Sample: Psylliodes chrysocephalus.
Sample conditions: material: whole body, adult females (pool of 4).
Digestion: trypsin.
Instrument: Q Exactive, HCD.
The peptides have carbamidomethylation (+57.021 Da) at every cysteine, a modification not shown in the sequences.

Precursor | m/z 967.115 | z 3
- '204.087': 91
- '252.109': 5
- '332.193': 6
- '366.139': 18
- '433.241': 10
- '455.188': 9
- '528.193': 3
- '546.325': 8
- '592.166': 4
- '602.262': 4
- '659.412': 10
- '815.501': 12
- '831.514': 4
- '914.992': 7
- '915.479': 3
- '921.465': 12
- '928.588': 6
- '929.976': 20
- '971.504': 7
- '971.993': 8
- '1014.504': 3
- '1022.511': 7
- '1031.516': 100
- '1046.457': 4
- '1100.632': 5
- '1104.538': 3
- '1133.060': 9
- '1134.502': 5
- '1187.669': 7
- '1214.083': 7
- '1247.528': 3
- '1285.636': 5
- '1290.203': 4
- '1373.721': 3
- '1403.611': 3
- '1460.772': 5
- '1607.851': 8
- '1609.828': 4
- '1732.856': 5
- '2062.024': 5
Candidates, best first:
1. HN[Glycan:HexNAc2Hex3Fuc1]FSWSGDIGVLLTNAK picked at isotope +2 (90%)
Mods: an N-glycan of composition HexNAc2Hex3Fuc1 on N2
Chemical formula: C124H193N25O54
Calculated mass: 2896.3125 Da
Explained intensity: 77%
Bonds covered: 11 of 16
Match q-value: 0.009
Protein match: Uncharacterized protein (PSYICH_LOCUS2310, A0A9P0G453)
Protein positions: 55-71
Neutral mass: 2898.323 Da (M+2 peak)
Stretches of unproven order: H1-N2, G7-D8, G10-V11, N15-K17
Peak annotations: 332.193 (y3) | 433.241 (y4) | 546.325 (y5) | 659.412 (y6) | 815.501 (y8) | 928.588 (y9) | 1100.632 (y11) | 1187.669 (y12) | 1373.721 (y13) | 1460.772 (y14) | 1607.851 (y15) | 252.109 (b2) | 204.087 (HexNAc oxonium) | 366.139 (HexHexNAc oxonium) | 528.193 (Hex2HexNAc oxonium) | 929.976 (Y0^2) | 1031.516 (Y1^2) | 1104.538 (Y1+Fuc^2) | 1133.060 (Y2^2) | 1214.083 (Y3^2) | 2062.024 (Y1)